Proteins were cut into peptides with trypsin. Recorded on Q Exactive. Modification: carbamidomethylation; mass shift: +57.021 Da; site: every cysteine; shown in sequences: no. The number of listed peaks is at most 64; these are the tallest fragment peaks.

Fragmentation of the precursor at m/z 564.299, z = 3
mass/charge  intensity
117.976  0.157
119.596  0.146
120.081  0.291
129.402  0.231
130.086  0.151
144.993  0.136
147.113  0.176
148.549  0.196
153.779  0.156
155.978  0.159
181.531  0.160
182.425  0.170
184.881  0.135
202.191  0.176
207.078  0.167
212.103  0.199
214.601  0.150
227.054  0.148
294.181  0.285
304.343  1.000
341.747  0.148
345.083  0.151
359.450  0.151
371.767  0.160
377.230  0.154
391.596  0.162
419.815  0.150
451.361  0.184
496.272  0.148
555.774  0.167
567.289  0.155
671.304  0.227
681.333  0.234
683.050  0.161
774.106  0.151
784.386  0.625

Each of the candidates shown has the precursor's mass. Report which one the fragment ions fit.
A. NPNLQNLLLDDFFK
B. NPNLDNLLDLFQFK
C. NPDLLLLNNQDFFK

A. The b and y ion matches total 7 for A, 3 for B and 3 for C.

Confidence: confident, 99%
Ion assignments:
y1 147.11
y2 294.18
y5 671.30
y6 784.39
b2 212.10
b5 567.29
b6 681.33
y1-NH3 130.09
Imm-F 120.08